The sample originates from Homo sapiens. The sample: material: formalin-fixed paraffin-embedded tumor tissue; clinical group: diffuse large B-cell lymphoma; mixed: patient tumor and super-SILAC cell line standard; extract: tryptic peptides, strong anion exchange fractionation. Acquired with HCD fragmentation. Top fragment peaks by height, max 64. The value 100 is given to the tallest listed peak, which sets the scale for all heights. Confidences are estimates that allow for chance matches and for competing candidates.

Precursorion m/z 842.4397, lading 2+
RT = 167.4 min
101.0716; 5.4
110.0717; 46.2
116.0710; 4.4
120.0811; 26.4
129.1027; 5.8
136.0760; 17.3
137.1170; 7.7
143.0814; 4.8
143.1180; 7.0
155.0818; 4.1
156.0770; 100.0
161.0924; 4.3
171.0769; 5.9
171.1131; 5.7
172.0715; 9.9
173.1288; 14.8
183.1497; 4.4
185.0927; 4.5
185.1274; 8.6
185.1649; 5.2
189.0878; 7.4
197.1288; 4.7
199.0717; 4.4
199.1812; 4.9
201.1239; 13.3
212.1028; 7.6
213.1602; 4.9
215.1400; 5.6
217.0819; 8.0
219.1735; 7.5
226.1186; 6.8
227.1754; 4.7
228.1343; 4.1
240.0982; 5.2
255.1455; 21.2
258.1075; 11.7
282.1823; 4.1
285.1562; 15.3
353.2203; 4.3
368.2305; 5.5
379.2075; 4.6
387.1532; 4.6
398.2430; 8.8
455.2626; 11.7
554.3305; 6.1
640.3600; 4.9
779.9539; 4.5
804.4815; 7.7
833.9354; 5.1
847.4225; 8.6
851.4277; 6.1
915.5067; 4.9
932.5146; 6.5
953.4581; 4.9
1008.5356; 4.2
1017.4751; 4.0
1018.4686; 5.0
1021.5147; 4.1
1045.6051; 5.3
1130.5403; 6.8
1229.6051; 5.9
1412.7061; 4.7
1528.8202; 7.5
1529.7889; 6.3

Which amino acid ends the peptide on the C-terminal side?
It is histidine (H).

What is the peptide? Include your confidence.
STSESFIQHIVSLVH - 0.99

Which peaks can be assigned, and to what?
101.0716 [imm. Q], 110.0717 [imm. H], 120.0811 [imm. F], 156.0770 [y1], 161.0924 [a2], 171.0769 [b2-H2O], 173.1288 [internal-SL-CO], 185.1649 [internal-IV-CO], 189.0878 [b2], 199.0717 [internal-SE-H2O], 201.1239 [internal-SL], 213.1602 [internal-IV], 217.0819 [internal-SE], 255.1455 [y2], 258.1075 [b3-H2O], 368.2305 [y3], 379.2075 [internal-IQH], 387.1532 [b4-H2O], 455.2626 [y4], 554.3305 [y5], 640.3600 [y11^2], 804.4815 [y7], 833.9354 [p-NH3^2], 915.5067 [y8-NH3], 932.5146 [y8], 1017.4751 [b9], 1045.6051 [y9], 1130.5403 [b10], 1229.6051 [b11], 1412.7061 [b13-NH3], 1528.8202 [b14]

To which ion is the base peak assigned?
Ion: y1. m/z: 156.0770. Corresponds to the last residue (H), charge 1+.

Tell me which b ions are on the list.
b2, b9, b10, b11 and b14.

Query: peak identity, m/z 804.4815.
The peak at m/z 804.4815 is the ion y7, which here means the last 7 residues (HIVSLVH), charge 1+.

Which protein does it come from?
Bcl-2-associated transcription factor 1 (BCLAF1, Q9NYF8), residues 600 to 614.